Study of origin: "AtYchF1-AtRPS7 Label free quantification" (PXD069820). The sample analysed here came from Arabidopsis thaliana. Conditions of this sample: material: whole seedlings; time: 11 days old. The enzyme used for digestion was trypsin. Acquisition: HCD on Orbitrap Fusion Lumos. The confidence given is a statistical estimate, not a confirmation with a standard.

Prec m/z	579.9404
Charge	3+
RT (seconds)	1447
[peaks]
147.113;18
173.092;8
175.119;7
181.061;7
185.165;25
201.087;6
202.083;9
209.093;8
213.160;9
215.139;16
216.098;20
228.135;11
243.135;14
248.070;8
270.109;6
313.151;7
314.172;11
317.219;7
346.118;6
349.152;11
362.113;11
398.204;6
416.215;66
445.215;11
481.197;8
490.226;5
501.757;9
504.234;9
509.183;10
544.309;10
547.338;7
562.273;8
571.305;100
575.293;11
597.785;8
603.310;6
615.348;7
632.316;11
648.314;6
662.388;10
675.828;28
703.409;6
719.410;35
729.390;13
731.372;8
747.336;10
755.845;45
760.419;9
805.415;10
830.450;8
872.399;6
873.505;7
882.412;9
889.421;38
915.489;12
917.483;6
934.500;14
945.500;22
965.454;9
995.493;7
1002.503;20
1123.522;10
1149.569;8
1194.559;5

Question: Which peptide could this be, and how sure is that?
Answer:
1) AGVC(+57.02)SNFLC(+57.02)NAKPGDK 0.99

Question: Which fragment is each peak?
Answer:
416.215 y4
755.845 y13 2+
889.421 y8
675.828 y12 2+
1002.503 y9
147.113 y1
729.390 y7
228.135 b3
445.215 y8 2+
632.316 y11 2+
575.293 y10 2+
349.152 internal-SNF
362.113 internal-C(+57.02)SN
544.309 y5
509.183 internal-C(+57.02)SNF
747.336 y13-NH3 2+
504.234 y13 3+
501.757 y9 2+
1149.569 y10
615.348 y6
872.399 y8-NH3
346.118 internal-C(+57.02)NA
270.109 internal-PGD
398.204 y4-H2O
Likely co-fragmented peptide: SQAETGEIKGHYLNATAGTC(+57.02)EEMIKR [z=5] - y1 175.119, b2 216.098, y4 547.338, y7 965.454, y9 1123.522, y10 1194.559